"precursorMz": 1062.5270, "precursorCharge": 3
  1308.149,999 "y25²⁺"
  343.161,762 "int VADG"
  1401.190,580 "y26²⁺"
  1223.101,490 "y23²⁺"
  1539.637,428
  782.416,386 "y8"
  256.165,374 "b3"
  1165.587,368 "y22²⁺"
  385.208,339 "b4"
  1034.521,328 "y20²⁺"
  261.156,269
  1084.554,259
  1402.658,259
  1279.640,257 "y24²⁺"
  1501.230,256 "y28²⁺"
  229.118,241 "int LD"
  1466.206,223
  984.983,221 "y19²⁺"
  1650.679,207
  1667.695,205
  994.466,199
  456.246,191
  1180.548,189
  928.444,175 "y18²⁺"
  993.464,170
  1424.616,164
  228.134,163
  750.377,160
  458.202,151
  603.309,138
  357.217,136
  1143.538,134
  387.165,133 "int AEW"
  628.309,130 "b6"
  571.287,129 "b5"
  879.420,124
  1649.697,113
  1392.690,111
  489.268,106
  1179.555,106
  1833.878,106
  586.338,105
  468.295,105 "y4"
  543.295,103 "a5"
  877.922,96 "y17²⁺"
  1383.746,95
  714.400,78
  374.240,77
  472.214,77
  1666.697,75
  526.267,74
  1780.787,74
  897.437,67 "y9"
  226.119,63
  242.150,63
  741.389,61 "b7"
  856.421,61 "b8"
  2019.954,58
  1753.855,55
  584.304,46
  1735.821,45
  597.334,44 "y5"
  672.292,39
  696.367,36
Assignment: AIAEWGLDYVVLTSVDRDDVADGGAEHIAK
Confidence: firm, 99%
Mods: none
Calculated monoisotopic mass: 3184.5677 Da
Intensity explained: 56%
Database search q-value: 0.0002
Source protein: Lipoyl synthase, mitochondrial (Lias, Q99M04)
Measured neutral mass: 3184.559 Da

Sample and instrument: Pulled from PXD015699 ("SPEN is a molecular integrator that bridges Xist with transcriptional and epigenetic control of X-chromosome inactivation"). The origin of the sample is Mus musculus. Proteolysis was carried out with trypsin. Recorded with HCD fragmentation (instrument: Q Exactive HF-X).